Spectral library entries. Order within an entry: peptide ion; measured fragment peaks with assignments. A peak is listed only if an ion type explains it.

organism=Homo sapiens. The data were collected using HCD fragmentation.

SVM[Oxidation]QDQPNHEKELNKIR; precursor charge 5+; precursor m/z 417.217
110.073 / 14 immonium H
159.114 / 78 a2
175.120 / 21 y1
187.109 / 17 b2
212.104 / 17 int. PN
252.113 / 4 int. NH
267.111 / 4 int. HE
276.103 / 13 int. M[Oxidation]Q
288.205 / 19 y2
322.217 / 5 y5^2
334.145 / 12 b3
377.735 / 5 y6-H2O^2
389.563 / 10 y9^3
391.131 / 22 int. M[Oxidation]QD
427.577 / 16 y10^3
450.787 / 6 y7^2
459.928 / 100 y11^3
506.306 / 5 y8-H2O^2
513.234 / 5 b5-CH4SO
515.310 / 12 y8^2
530.343 / 29 y4
577.234 / 16 b5
583.838 / 37 y9^2
640.862 / 14 y10^2
643.434 / 19 y5
689.388 / 10 y11^2
772.474 / 11 y6
900.570 / 9 y7
1029.606 / 5 y8
Posterior probability: 99%

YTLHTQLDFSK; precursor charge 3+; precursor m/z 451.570
110.072 / 21 immonium H
120.081 / 17 immonium F
129.103 / 21 y1-H2O
130.087 / 13 y1-NH3
136.076 / 100 immonium Y
147.113 / 21 y1
187.145 / 12 int. TL-CO
197.129 / 4 int. TL-H2O
215.139 / 9 int. TL
216.134 / 4 y2-H2O
234.146 / 14 y2
237.124 / 13 a2
239.114 / 5 int. HT
251.151 / 17 int. LH
334.188 / 4 int. TLH-H2O
352.199 / 10 int. TLH
381.214 / 20 y3
479.244 / 24 y8-H2O^2
480.254 / 5 int. LHTQ
488.249 / 28 y8^2
496.242 / 10 y4
535.786 / 8 y9-H2O^2
544.792 / 5 y9^2
586.310 / 8 y10-H2O^2
595.313 / 16 y10^2
609.327 / 10 y5
737.382 / 6 y6
838.432 / 26 y7
975.493 / 8 y8
Posterior probability: 99%

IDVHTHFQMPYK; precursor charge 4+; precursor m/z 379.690
110.072 / 31 immonium H
120.081 / 75 immonium F
129.102 / 40 y1-H2O
130.087 / 37 y1-NH3
136.076 / 23 immonium Y
147.113 / 51 y1
201.123 / 8 a2
204.118 / 15 y3^2
229.119 / 12 b2
233.129 / 71 b4^2
237.136 / 8 int. VH
239.114 / 19 int. HT
261.123 / 26 y4-NH3^2
276.135 / 11 int. FQ
292.165 / 10 y2-H2O
310.176 / 61 y2
320.172 / 9 int. VHT-H2O
338.183 / 11 int. VHT
396.858 / 14 y9^3
407.230 / 100 y3
425.713 / 12 b7^2
453.209 / 9 int. DVHT
468.224 / 15 y11^3
489.745 / 31 b8^2
526.255 / 11 y8^2
538.271 / 21 y4
566.292 / 7 b5
585.779 / 18 y9-H2O^2
594.785 / 16 y9^2
649.303 / 14 y5-NH3
666.330 / 7 y5
675.357 / 5 a6
685.342 / 10 b6-H2O
703.354 / 20 b6
813.397 / 12 y6
850.423 / 20 b7
Posterior probability: 99%

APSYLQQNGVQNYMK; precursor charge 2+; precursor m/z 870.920
129.102 / 14 y1-H2O
130.086 / 10 y1-NH3
136.076 / 40 immonium Y
141.102 / 44 a2
147.112 / 39 y1
169.097 / 43 b2
185.091 / 22 int. PS
238.118 / 28 b3-H2O
256.128 / 36 b3
277.155 / 9 int. YL
278.152 / 40 y2
330.144 / 37 int. PSY-H2O
348.154 / 28 int. PSY
391.197 / 51 a4
401.180 / 37 b4-H2O
419.190 / 41 b4
441.216 / 36 y3
461.238 / 31 int. PSYL
504.283 / 49 a5
532.274 / 44 b5
555.259 / 60 y4
589.294 / 12 int. PSYLQ
660.335 / 36 b6
683.315 / 55 y5
782.382 / 12 y6
788.386 / 11 b7
835.403 / 41 y14^2
839.403 / 74 y7
862.409 / 13 prec-NH3^2
953.453 / 100 y8
1058.520 / 25 b10
1064.494 / 55 y9-NH3
1081.503 / 75 y9
1192.552 / 86 y10-NH3
1209.566 / 74 y10
1322.650 / 59 y11
1485.718 / 23 y12
1572.734 / 37 y13
Posterior probability: 99%